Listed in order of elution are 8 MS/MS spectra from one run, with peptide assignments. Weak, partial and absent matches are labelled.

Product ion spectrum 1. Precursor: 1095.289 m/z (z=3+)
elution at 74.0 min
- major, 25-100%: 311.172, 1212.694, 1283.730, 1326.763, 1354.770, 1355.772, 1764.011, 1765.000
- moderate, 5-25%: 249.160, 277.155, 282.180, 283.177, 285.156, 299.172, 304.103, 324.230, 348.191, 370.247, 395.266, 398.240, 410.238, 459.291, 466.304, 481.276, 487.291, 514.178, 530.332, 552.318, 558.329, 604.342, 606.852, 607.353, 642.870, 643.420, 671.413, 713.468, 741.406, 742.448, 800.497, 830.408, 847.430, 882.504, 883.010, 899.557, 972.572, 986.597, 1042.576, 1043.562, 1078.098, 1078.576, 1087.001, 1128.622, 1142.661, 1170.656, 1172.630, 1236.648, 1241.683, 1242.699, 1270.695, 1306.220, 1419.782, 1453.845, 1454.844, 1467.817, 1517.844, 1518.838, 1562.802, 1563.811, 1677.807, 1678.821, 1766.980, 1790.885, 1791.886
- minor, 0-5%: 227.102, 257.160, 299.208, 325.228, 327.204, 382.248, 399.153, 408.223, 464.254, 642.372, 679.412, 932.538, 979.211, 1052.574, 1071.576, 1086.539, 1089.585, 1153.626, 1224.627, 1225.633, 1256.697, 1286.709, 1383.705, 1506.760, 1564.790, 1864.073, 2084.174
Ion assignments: y6 (713.468); y7 (800.497); y8 (899.557); y9 (986.597); y11 (1212.694); y11++ (606.852); y12 (1283.730); y12++ (642.372); y13 (1354.770); y14 (1453.845); y17 (1765.000); y17++ (883.010); y18 (1864.073); y18++ (932.538); y20 (2084.174); y20++ (1042.576); y21++ (1078.098); y22++ (1128.622); y25++ (1270.695); y26++ (1306.220); y29++ (1467.817); b2 (277.155); b3 (348.191); b5 (558.329); b6 (671.413); b7 (742.448); b15 (1517.844); a2 (249.160); a5 (530.332); a6 (643.420); internal-PE (227.102); internal-LAP (282.180); internal-GNL (285.156); internal-PLL (324.230); internal-LAPL (395.266); y11++ iso1 (607.353); y12++ iso1 (642.870); y13 iso1 (1355.772); y14 iso1 (1454.844); b15 iso1 (1518.838)
Call: YLAPLLAGNLTAGYVPN[Deamidated]VVAAPESVSPLTVKR as its M+2 isotope (90%)
Calculated mass: 3280.8071 Da

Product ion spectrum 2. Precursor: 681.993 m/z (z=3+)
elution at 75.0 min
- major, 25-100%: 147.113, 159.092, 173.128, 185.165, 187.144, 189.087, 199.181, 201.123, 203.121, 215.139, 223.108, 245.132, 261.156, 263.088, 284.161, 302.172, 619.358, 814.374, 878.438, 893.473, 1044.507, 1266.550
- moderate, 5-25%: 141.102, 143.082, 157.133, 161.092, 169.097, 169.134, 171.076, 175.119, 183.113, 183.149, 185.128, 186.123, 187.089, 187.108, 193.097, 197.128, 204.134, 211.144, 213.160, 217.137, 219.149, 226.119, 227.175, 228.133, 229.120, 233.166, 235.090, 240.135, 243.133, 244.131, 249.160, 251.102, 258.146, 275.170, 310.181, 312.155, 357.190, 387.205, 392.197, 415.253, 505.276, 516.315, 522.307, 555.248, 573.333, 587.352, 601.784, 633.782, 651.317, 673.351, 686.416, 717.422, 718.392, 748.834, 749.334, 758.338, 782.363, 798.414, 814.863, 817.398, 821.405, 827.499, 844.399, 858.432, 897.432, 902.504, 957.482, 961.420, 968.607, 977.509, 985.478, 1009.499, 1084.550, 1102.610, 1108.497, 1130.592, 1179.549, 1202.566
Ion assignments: y1 (147.113); y2 (261.156); y3 (392.197); y4 (505.276); y7 (814.374); y8 (961.420); y9 (1108.497); y10 (1179.549); y11 (1266.550); y11++ (633.782); y13++ (748.834); b2 (189.087); b3 (302.172); b4 (415.253); y2-NH3 (244.131); y11-CH4SO (1202.566); y11-CH4SO++ (601.784); b2-H2O (171.076); b3-H2O (284.161); a2 (161.092); internal-VSA-H2O (240.135); internal-VSA (258.146); y13++ iso1 (749.334)
Call: STLLMMVSAFM[Oxidation]GHDLMNK as its M+2 isotope (99%)
Calculated mass: 2040.9505 Da

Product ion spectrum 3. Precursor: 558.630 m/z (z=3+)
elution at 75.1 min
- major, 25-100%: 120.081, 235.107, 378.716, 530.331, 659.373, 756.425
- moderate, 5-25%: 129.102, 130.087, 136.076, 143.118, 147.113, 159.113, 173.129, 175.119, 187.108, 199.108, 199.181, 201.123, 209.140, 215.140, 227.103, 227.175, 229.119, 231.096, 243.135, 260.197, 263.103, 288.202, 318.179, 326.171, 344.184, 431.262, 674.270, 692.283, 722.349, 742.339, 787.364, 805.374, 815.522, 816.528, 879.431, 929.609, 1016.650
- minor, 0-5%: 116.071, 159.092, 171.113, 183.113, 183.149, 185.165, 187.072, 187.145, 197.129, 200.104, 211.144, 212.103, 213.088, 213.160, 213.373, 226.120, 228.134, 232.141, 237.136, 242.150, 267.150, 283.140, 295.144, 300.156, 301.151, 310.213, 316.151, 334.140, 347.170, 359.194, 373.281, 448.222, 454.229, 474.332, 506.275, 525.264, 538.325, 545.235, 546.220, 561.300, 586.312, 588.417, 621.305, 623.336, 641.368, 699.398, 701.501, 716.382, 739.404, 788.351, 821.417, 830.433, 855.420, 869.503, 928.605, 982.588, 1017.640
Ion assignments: y1 (175.119); y2 (318.179); y3 (431.262); y4 (530.331); y5 (659.373); y6 (756.425); y6++ (378.716); y7 (869.503); y8 (982.588); b2 (263.103); b3 (334.140); b6 (692.283); b7 (805.374); y2-NH3 (301.151); y5-H2O (641.368); y6-NH3 (739.404); b5-H2O (545.235); b5-NH3 (546.220); b7-H2O (787.364); b7-NH3 (788.351); a2 (235.107); internal-LP-CO (183.149); internal-VI-CO (185.165); internal-PE-CO (199.108); internal-LL-CO (199.181); internal-AQ (200.104); internal-EV-CO (201.123); internal-LP (211.144); internal-TE-H2O (213.088); internal-VI (213.160); internal-EL-CO (215.140); internal-PE (227.103); internal-LL (227.175); internal-EV (229.119); internal-TE (231.096); internal-EL (243.135); internal-PEV (326.171); internal-TEL (344.184); internal-FAQ (347.170); internal-FAQT (448.222); imm. F (120.081)
Call: DFAQTELLPEVIE[Methyl]R (90%)
Calculated mass: 1672.8672 Da

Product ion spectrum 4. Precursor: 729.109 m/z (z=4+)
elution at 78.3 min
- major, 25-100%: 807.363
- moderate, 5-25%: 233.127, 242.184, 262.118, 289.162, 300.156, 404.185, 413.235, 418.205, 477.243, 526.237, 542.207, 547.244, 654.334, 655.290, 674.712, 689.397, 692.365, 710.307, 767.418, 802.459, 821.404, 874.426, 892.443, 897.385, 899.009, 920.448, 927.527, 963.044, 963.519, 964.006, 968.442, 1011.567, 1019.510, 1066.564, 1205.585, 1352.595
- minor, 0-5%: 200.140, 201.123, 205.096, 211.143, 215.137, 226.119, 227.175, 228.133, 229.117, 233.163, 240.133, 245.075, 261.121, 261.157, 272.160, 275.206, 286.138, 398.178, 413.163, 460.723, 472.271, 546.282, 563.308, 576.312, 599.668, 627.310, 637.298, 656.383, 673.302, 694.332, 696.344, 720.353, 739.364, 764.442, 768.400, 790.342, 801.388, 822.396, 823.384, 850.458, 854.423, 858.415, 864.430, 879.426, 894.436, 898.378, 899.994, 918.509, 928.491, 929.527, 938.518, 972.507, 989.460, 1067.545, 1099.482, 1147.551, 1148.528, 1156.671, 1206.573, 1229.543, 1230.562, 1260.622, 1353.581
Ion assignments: y2 (289.162); y3 (418.205); y4 (547.244); y5 (710.307); y6 (807.363); y6++ (404.185); y7 (920.448); y7++ (460.723); y8 (1019.510); y10 (1205.585); b3 (300.156); b4 (413.235); b9 (938.518); b10 (1066.564); y6-NH3 (790.342); y12-H2O++ (696.344); b12-NH3++ (627.310); a3 (272.160); internal-GFG (262.118); internal-GEV (286.138); internal-PGGWQ (526.237)
Call: DAILKPGGWQFGMTGFGEVLPYEENR as its M+2 isotope (90%)
Calculated mass: 2910.4011 Da

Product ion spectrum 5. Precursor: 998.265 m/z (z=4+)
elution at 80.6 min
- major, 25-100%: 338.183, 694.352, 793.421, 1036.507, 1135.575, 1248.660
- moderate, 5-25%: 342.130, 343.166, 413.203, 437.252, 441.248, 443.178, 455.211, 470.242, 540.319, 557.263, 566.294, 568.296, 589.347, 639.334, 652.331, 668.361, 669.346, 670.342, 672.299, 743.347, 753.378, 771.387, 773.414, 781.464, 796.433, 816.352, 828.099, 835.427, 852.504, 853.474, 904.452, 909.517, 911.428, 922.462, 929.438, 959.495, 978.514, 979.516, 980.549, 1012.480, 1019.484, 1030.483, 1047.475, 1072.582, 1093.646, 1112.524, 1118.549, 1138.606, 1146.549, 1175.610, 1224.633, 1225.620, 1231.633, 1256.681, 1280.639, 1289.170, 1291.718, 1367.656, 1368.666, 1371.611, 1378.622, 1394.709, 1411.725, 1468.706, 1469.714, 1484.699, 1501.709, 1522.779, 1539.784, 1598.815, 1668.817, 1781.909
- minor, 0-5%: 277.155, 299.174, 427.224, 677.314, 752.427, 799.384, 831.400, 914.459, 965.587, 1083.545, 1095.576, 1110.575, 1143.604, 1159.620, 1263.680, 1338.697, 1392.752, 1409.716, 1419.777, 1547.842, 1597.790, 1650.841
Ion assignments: y2 (338.183); y3 (437.252); y4 (566.294); y5 (694.352); y6 (793.421); y7 (922.462); y8 (1036.507); y9 (1135.575); y9++ (568.296); y10 (1248.660); y11 (1411.725); y12 (1539.784); b5 (470.242); b7 (672.299); b9 (816.352); b10 (929.438); b11 (1030.483); b14 (1371.611); b15 (1484.699); b16 (1597.790); b17 (1668.817); b18 (1781.909); b26++ (1289.170); y7-H2O (904.452); y8-NH3 (1019.484); y9-NH3 (1118.549); y10-NH3 (1231.633); y11-NH3 (1394.709); y19-NH3++ (1095.576); b10-H2O (911.428); b11-H2O (1012.480); b26-NH3++ (1280.639); internal-YL (277.155); internal-AVQ (299.174); internal-PED (342.130); internal-PLSD (413.203); internal-TPED (443.178); internal-PEDI (455.211); internal-PEDILA (639.334)
Call: AGMPLSDGSITPEDILAIKGPSAVQQYLVNEVQEVYR as its M+2 isotope (90%) or AGMPLSDGSITPEDILAIKGPSAVQ[Deamidated]QYLVNEVQEVYR as its M+1 isotope (5%)
Calculated mass: 3987.0299 Da

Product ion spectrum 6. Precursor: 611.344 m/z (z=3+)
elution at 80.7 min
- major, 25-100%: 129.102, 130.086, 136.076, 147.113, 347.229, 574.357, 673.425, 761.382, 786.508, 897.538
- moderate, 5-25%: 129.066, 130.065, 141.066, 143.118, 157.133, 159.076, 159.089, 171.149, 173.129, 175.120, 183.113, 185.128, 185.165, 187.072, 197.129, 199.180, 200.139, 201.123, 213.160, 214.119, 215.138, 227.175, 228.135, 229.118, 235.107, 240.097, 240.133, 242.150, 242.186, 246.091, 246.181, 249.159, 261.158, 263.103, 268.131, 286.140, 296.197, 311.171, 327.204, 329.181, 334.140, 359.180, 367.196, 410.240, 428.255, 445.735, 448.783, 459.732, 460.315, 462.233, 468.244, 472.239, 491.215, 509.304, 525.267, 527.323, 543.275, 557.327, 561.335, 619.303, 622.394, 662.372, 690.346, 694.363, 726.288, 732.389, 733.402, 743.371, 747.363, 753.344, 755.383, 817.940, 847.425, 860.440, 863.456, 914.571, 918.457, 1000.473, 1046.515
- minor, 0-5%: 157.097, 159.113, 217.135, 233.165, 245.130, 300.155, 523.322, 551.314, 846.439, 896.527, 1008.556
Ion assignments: none
Call: no confident match

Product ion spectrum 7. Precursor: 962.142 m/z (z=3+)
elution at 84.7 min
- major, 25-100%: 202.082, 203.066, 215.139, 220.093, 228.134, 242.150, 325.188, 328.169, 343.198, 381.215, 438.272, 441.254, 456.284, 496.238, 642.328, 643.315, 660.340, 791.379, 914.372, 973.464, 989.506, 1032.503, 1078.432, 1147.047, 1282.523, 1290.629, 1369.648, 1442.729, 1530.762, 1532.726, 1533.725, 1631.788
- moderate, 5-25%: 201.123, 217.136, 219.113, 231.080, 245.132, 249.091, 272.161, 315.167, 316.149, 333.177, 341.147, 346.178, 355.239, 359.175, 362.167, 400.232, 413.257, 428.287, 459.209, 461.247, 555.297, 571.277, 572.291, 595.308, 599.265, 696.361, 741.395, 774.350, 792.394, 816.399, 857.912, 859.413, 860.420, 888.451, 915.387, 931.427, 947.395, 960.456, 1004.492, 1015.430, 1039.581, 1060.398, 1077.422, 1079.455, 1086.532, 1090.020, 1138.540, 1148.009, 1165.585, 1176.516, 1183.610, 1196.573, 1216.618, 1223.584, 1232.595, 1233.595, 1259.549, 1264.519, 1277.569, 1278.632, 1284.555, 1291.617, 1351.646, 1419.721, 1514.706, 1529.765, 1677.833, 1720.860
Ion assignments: y2 (220.093); y3 (333.177); y6 (660.340); y7 (791.379); b3 (242.150); b4 (355.239); b5 (456.284); b14 (1369.648); b15 (1532.726); b16 (1631.788); y2-H2O (202.082); y2-NH3 (203.066); y3-H2O (315.167); y3-NH3 (316.149); y6-H2O (642.328); y6-NH3 (643.315); y7-NH3 (774.350); y11-H2O (1233.595); b5-H2O (438.272); b12-H2O (1165.585); b14-H2O (1351.646); b15-H2O (1514.706); a5 (428.287); internal-VMP (328.169); internal-MLN (359.175); internal-LVMP (441.254); internal-MPVM (459.209); internal-VTM[Oxidation]L (461.247); internal-PVMLN (555.297); internal-PTDGLD (599.265); b15 iso1 (1533.725)
Call: AGILTPTDGLDEGEYVTM[Oxidation]LVMPVMLNS as its M+2 isotope (90%)
Calculated mass: 2881.3799 Da

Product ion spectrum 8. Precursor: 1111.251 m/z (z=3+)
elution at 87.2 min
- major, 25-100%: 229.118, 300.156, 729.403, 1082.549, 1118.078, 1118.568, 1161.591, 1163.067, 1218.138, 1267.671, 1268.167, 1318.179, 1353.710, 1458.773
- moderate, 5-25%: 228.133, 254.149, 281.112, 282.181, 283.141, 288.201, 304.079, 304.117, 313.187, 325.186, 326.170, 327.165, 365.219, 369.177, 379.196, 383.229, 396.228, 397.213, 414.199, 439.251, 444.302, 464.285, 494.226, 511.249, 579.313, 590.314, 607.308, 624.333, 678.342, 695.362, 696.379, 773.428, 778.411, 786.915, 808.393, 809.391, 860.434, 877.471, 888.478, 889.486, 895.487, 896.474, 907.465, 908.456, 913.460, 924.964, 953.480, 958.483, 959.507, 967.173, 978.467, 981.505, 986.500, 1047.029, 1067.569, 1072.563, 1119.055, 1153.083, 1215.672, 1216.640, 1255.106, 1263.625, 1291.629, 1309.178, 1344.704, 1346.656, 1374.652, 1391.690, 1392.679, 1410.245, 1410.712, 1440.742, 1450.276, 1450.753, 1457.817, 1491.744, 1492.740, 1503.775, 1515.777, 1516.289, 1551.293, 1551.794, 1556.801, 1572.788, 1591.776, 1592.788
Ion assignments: y3 (444.302); y6 (773.428); y10 (1215.672); y11 (1344.704); y12 (1457.817); y12++ (729.403); y13++ (786.915); y15++ (924.964); y16++ (981.505); y17++ (1047.029); y18++ (1082.549); y19++ (1118.078); y20++ (1161.591); y21++ (1218.138); y22++ (1267.671); y23++ (1318.179); y24++ (1353.710); y25++ (1410.245); y26++ (1458.773); y27++ (1515.777); y28++ (1551.293); b2 (229.118); b3 (300.156); b4 (414.199); b5 (511.249); b6 (624.333); b7 (695.362); b9 (895.487); y8-NH3 (986.500); y12-NH3 (1440.742); y20-NH3++ (1153.083); y23-H2O++ (1309.178); y26-NH3++ (1450.276); b5-NH3 (494.226); b6-NH3 (607.308); b7-NH3 (678.342); b8-H2O (778.411); b9-H2O (877.471); internal-PLA (282.181); internal-ANP (283.141); internal-NPL (325.186); internal-PLAT (383.229); y22++ iso1 (1268.167); y27++ iso1 (1516.289); y28++ iso1 (1551.794)
Call: DIANPLATVLSAAMLFEDLELVTEAEEIRR as its M+2 isotope (99%)
Calculated mass: 3328.7225 Da

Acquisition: organism=Maribacter sp. MAR_2009_72. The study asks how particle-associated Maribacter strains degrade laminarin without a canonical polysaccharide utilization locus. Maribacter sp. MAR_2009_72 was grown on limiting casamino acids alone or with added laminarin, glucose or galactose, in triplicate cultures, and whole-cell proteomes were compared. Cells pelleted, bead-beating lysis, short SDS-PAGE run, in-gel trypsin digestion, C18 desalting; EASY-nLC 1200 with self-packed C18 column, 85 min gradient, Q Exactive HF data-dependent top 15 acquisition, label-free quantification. Conditions of this sample: strain: MAR_2009_72 (DSM 29384); material: cells; medium: HaHa_100V with 0.3 g/L casamino acids; treatment: galactose; dose: 2 g/L; time: harvest at OD600 0.25. Protein cleavage by trypsin. Data were collected with HCD fragmentation on Q Exactive HF.